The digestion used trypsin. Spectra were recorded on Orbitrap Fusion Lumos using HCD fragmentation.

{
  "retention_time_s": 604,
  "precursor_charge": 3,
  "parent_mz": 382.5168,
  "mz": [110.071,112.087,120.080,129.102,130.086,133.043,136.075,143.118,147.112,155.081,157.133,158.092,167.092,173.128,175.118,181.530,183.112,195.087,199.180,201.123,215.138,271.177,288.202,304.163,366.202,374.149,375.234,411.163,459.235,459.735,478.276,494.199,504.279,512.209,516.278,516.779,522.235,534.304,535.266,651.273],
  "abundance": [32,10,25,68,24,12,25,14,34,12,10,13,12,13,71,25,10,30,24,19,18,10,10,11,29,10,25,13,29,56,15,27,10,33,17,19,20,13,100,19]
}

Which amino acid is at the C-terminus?
Residue: arginine (R).

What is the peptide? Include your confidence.
#1 GHTDTVC(cam)SLR, high

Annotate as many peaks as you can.
y(1) = 175.12 | y(2) = 288.20 | y(3) = 375.23 | y(4) = 535.27 | b(2) = 195.09 | b(4) = 411.16 | b(5) = 512.21 | y(1)-NH3 = 158.09 | y(2)-NH3 = 271.18 | b(5)-H2O = 494.20 | a(2) = 167.09 | imm H = 110.07 | imm R-NH3 = 112.09 | imm C(cam) = 133.04

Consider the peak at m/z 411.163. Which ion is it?
Ion: b(4). m/z: 411.163. Corresponds to the first 4 residues (GHTD), charge 1+.

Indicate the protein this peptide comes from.
Transcription initiation factor TFIID subunit 5 (TAF5, Q15542), residues 709 to 718.

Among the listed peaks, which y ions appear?
y1, y2, y3 and y4.

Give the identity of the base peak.
The ion at m/z 535.266 is y(4), corresponding to the last 4 residues (CSLR), charge 1+.